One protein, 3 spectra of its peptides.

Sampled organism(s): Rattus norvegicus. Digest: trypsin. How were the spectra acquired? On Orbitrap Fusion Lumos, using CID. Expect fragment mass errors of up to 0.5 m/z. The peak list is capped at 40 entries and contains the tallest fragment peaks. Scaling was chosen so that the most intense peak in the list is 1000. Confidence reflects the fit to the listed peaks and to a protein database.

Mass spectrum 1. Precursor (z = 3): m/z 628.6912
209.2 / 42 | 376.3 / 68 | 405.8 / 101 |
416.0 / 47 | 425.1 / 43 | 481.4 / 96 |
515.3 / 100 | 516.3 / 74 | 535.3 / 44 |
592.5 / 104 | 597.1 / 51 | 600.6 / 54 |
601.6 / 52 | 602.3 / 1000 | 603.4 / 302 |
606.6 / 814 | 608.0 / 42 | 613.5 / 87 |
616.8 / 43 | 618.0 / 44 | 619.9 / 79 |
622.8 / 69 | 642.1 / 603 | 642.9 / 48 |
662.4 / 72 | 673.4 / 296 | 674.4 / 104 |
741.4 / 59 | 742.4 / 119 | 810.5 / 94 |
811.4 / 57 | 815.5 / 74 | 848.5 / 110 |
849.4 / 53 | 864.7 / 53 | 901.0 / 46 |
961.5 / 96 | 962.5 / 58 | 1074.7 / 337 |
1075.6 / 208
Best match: [+229.1629]-SAFPSELLHAPEK[+229.1629]
Conf.: 0.99
Identified fragments: y1 376.3, y5^2+ 405.8, b7^2+ 481.4, b3 535.3, y3 602.3, y3 13C 603.4, b9^2+ 606.6, y9-18^2+ 618.0, precursor-18^3+ 622.8, b10^2+ 642.1, y4 673.4, y4 13C 674.4, y5 810.5, y5 13C 811.4, b6 848.5, b6 13C 849.4, b7 961.5, b7 13C 962.5, b8 1074.7, b8 13C 1075.6

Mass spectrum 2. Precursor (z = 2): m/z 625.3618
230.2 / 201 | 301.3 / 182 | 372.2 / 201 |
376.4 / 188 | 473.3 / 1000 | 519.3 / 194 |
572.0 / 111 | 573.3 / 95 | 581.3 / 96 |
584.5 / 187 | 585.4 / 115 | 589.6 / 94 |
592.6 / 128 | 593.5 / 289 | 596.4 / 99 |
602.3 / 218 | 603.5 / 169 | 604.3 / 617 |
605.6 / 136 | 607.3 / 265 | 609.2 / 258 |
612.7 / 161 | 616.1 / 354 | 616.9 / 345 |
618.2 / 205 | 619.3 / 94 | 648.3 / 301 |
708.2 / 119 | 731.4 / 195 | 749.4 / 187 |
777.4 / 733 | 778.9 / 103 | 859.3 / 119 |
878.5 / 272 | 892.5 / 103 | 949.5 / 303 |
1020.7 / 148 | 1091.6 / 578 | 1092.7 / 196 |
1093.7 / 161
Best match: [+229.1629]-AAFEEPK[+229.1629]
Conf.: 0.99
Identified fragments: b1 301.3, b2 372.2, y1 376.4, y2 473.3, b3 519.3, y3 602.3, precursor-18^2+ 616.1, b4 648.3, y4 731.4, a5 749.4, b5 777.4, y5 878.5, y6 949.5

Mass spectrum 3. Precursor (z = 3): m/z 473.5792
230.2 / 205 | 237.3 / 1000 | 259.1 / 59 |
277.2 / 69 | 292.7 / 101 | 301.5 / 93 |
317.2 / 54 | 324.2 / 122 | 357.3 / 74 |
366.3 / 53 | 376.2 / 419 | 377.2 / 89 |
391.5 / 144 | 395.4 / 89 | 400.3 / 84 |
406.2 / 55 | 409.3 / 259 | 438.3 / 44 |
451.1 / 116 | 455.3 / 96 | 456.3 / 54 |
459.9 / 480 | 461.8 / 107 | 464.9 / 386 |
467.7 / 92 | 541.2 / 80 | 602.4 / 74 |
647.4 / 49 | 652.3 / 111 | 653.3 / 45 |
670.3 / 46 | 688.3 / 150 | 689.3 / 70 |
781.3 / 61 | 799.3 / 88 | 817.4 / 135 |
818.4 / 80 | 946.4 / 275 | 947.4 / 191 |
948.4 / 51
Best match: GGHFAAFEEPK[+229.1629]
Conf.: 0.99
Identified fragments: y2^2+ 237.3, y4^2+ 366.3, y1 376.2, y1 13C 377.2, b8-18^2+ 400.3, b8^2+ 409.3, y2-18 455.3, b9-18^2+ 464.9, precursor-18^3+ 467.7, b6 541.2, y3 602.4, b7-18 670.3, b7 688.3, b7 13C 689.3, b8-18 799.3, b8 817.4, b8 13C 818.4, b9 946.4, b9 13C 947.4

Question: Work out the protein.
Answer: Epoxide hydrolase 1 (Ephx1, P07687).

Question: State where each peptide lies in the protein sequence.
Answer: SAFPSELLHAPEK (399-411), GGHFAAFEEPK (429-439), AAFEEPK (433-439).

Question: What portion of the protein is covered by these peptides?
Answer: Coverage by residue: 24 of 455 (5%).